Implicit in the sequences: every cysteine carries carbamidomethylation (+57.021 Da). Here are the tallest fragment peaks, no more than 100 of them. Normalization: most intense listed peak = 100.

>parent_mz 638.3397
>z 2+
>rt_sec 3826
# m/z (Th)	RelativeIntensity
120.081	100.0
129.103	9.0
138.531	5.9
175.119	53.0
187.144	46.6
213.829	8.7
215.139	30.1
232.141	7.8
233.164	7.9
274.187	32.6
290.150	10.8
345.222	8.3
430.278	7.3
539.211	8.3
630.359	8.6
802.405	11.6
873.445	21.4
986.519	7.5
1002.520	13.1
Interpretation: AAFLAGDAELAAR - 99%
Elemental formula: C56H90N16O18; Precursor neutral mass: 1274.665 Da
Peaks accounted for:
175.119  y1
430.278  y4
630.359  y6
802.405  y8
873.445  y9
986.519  y10
290.150  b3
120.081  Imm-F

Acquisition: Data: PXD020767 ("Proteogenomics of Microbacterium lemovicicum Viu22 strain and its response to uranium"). The origin of the sample is Microbacterium sp. LEw-1055. Sample conditions: strain: Viu22. The protein sample was treated with trypsin for digestion. MS instrument: Q Exactive HF.